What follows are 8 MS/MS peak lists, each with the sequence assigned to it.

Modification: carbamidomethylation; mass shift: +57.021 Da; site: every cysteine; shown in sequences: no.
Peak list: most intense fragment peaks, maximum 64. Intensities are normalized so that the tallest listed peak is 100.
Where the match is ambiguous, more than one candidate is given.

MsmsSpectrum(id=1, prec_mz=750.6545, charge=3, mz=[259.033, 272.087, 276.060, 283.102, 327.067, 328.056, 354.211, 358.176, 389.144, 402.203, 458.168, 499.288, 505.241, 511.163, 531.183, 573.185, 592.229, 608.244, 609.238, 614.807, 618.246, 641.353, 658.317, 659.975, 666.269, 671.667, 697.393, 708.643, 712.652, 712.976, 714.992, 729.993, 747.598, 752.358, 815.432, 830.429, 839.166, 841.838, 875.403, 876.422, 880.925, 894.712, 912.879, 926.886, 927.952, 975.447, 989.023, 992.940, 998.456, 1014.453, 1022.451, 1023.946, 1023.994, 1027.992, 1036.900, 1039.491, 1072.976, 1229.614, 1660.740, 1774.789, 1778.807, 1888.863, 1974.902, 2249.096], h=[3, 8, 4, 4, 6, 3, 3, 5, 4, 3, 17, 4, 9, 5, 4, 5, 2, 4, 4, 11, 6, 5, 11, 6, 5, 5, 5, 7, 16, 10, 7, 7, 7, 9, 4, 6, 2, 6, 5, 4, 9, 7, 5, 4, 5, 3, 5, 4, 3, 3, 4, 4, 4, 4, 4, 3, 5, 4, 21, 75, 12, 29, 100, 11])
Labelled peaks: 1974.902 y18, 1774.789 y16, 458.168 b4-H2O, 614.807 y11(2+), 658.317 y12(2+), 505.241 y5, 875.403 y8, 276.060 b2, 354.211 internal-PQK
Matches:
* DCSLDCPSSPQKPLCASDGR (90%)
Elemental formula: C88H144N28O35S3 | Precursor error: -4.2 ppm | Bonds covered: 6 of 19 | Organism: Mus musculus

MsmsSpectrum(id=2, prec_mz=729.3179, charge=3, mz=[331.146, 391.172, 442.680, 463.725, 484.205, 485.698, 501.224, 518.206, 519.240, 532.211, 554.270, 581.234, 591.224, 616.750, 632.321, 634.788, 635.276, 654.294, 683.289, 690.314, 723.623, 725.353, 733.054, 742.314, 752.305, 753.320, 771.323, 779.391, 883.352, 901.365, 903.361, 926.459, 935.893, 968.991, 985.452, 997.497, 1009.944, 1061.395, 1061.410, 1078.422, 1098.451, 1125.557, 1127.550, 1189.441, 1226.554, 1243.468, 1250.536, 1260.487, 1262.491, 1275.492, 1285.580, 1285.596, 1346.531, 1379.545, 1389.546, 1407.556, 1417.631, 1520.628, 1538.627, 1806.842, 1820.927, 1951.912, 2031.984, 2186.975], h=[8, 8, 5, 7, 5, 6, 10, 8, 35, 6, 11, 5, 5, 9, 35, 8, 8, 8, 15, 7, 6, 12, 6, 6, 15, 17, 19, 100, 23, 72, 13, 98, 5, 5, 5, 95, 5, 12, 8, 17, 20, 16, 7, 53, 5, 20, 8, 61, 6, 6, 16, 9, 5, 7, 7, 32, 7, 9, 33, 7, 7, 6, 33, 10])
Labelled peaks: 779.391 y6, 926.459 y7, 997.497 y8, 901.365 b8, 1260.487 b11, 1189.441 b10, 519.240 y4, 632.321 y5, 1407.556 b12, 883.352 b8-H2O, 1243.468 b11-NH3, 1285.580 y10, 1125.557 y9, 683.289 b6, 752.305 b7-H2O, 1061.395 b9, 554.270 y9-H2O(2+), 501.224 y4-H2O, 634.788 y10-NH3(2+), 1389.546 b12-H2O
Matches:
* IHGNTCSMCQAFFIQEDK (90%)
Elemental formula: C92H140N26O30S3 | Precursor error: -3.3 ppm | Bonds covered: 8 of 17 | Organism: Mus musculus

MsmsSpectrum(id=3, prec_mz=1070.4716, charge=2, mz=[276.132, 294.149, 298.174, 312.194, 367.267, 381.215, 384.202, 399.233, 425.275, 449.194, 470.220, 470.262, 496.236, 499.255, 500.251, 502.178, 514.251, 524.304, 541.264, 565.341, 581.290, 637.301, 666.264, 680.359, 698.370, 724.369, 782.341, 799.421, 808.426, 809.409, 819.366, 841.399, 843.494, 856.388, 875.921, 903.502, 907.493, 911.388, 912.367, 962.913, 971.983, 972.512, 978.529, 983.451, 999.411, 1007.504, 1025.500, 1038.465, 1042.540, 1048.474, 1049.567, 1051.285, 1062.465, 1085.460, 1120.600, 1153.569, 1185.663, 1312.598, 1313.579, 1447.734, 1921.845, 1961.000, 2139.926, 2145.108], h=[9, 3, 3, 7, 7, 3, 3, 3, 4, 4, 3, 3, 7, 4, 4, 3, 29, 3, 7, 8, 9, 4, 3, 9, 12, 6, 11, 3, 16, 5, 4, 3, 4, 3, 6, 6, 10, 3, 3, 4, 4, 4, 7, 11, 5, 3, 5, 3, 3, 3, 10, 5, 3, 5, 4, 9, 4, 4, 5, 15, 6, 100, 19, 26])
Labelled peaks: 2139.926 parent, 782.341 y5, 276.132 b3, 1921.845 y16, 1085.460 y8, 500.251 b5-H2O, 1312.598 y11, 449.194 y3, 911.388 y6
Matches:
* FAGLEM[+15.9949]YGGLSSEFWCNR (90%)
Elemental formula: C95H134N24O29S2 | Precursor error: +4.5 ppm | Bonds covered: 7 of 17 | Organism: Mus musculus

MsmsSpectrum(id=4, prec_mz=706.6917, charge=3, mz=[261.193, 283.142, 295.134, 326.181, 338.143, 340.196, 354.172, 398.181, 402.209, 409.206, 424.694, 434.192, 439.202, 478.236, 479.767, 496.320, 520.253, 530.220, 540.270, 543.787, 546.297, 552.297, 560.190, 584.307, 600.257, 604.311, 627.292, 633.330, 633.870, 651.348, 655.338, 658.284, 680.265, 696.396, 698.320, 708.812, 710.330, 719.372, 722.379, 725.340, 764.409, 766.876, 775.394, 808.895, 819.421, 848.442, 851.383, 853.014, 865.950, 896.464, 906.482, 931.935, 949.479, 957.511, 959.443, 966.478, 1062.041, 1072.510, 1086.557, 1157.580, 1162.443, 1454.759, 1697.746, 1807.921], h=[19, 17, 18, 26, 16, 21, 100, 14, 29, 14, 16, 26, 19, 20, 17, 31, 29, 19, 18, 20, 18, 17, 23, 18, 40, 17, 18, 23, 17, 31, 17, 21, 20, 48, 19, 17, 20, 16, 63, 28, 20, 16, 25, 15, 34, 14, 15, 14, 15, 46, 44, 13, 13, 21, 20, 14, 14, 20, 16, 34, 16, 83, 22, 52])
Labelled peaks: 354.172 internal-PGQA, 1454.759 y13, 1807.921 y17, 696.396 y6, 1157.580 y10, 496.320 y4, 957.511 y8, 340.196 y6-NH3(2+), 543.787 y9(2+), 283.142 a2, 1086.557 y9, 719.372 y13-NH3(2+), 338.143 internal-AEH
Matches:
* FYPGQAPSLAENFAEHVLK (90%)
Elemental formula: C99H144N24O28 | Precursor error: -2.3 ppm | Bonds covered: 7 of 18 | Organism: Mus musculus

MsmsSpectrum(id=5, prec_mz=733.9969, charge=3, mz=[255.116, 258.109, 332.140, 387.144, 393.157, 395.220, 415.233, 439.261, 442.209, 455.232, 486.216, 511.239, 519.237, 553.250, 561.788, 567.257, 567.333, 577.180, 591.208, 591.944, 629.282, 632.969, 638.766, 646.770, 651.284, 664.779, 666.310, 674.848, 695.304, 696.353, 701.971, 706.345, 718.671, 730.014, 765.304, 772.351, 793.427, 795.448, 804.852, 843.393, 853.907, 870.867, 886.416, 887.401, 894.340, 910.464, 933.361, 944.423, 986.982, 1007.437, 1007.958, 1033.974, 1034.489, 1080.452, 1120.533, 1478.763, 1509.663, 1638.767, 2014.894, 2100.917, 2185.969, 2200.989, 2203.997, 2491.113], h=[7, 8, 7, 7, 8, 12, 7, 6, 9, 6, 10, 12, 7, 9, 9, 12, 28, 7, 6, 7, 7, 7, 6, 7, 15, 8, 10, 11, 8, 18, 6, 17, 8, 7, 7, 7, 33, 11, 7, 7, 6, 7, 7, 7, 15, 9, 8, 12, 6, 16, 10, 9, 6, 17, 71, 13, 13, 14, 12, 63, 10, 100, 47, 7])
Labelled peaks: 1120.533 y10, 2100.917 y18, 793.427 y7, 567.333 y5, 1080.452 b9, 1007.437 y17(2+), 1638.767 y14, 1478.763 y13, 646.770 b11(2+), 519.237 internal-CMKV
Matches:
* VSEDMCMKVPDDPEHLAAR (90%)
Elemental formula: C90H146N26O32S3 | Precursor error: -3.2 ppm | Bonds covered: 8 of 18 | Organism: Mus musculus

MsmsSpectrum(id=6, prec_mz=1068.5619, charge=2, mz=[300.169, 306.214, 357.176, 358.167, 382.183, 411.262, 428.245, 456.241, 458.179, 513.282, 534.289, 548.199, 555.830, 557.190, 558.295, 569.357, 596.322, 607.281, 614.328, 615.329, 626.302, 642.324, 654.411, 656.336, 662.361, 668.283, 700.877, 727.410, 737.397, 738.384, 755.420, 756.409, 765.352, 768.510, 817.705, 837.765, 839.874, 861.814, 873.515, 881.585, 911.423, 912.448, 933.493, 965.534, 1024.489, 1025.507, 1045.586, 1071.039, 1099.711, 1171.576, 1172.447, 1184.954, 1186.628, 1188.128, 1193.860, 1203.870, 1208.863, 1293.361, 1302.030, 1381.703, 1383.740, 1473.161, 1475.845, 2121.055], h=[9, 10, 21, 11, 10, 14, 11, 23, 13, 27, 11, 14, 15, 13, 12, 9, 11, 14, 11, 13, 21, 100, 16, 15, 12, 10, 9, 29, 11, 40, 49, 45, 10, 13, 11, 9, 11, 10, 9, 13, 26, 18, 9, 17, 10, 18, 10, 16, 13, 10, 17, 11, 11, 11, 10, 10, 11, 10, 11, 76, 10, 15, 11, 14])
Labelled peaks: 642.324 b5, 1381.703 y12, 755.420 b6, 738.384 b6-NH3, 727.410 a6, 513.282 internal-NVWL, 911.423 y8, 456.241 b4, 357.176 b3, 965.534 b8, 737.397 b6-H2O, 614.328 a5, 1024.489 y9, 1171.576 y10
Matches:
* LENVWLPLFLSSEQFASR (90%)
Elemental formula: C100H150N24O28 | Precursor error: +1.9 ppm | Bonds covered: 7 of 17 | Organism: Mus musculus

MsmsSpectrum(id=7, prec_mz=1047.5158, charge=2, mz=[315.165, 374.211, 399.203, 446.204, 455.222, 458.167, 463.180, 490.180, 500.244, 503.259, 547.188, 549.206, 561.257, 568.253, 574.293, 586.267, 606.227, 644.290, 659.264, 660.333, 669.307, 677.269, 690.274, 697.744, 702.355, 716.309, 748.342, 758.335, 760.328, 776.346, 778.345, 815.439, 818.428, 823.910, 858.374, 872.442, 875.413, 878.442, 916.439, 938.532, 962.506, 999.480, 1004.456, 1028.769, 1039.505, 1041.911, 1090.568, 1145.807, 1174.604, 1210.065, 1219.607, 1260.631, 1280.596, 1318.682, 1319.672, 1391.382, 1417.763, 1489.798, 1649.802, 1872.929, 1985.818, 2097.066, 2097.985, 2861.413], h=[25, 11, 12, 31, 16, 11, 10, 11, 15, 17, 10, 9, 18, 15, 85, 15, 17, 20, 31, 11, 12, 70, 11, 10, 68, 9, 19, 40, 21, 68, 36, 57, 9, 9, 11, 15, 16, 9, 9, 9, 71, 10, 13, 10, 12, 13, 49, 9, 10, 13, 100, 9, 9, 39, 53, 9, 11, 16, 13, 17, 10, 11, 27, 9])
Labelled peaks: 1219.607 y10, 574.293 y5, 962.506 y8, 677.269 b6, 702.355 y6, 776.346 b7, 815.439 y7, 1090.568 y9, 758.335 b7-H2O, 1318.682 y11, 446.204 b4, 659.264 b6-H2O, 315.165 b3, 503.259 y4, 875.413 b8, 1004.456 b9, 858.374 b8-NH3, 1417.763 y12, 374.211 y3
Matches:
* NTVMCAVVEQFLQAEQAR (99%)
Elemental formula: C88H144N26O29S2 | Precursor error: +6.5 ppm | Bonds covered: 12 of 17 | Organism: Mus musculus

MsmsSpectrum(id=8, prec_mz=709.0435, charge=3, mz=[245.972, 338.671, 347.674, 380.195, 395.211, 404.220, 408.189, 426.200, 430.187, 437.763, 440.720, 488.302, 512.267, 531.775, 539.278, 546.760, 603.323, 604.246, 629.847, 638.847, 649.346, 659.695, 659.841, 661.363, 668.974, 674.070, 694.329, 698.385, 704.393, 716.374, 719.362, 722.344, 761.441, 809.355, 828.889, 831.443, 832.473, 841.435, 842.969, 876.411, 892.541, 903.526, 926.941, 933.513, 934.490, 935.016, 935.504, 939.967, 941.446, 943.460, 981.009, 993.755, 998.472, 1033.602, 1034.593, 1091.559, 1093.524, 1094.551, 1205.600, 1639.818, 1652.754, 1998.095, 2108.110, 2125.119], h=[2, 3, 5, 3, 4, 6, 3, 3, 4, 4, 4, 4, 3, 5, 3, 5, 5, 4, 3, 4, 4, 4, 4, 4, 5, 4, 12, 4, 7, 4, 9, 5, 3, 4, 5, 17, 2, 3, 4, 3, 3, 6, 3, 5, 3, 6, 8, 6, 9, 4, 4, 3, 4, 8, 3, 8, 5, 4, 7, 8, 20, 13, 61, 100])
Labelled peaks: 2125.119 parent, 831.443 y7, 1033.602 b9, 704.393 b12(2+), 1205.600 y10, 404.220 b7(2+), 347.674 b6(2+), 603.323 y5, 546.760 y9(2+), 395.211 b7-H2O(2+), 488.302 y4, 981.009 b17-H2O(2+), 659.841 y11(2+), 716.374 y12(2+), 638.847 b11-H2O(2+), 338.671 b6-H2O(2+), 426.200 b4-H2O, 934.490 y16(2+), 539.278 b5-H2O, 832.473 y14-H2O(2+)
Matches:
* EKADIHLLICTIDDLIDK (99%)
Elemental formula: C93H157N23O31S | Precursor error: -2.3 ppm | Bonds covered: 9 of 17 | Organism: Mus musculus

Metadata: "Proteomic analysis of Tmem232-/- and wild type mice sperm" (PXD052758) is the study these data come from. The sample material stems from Mus musculus. The study asks how loss of the transmembrane protein TMEM232 causes immotile, malformed sperm and male infertility in mice. Sperm from caudal epididymides of three Tmem232 knockout and three wild-type adult mice were compared by TMT-labelled quantitative proteomics. The protease here was trypsin. Analysis was carried out on timsTOF Pro. The software merged each recognised isotope cluster into one peak at charge 1.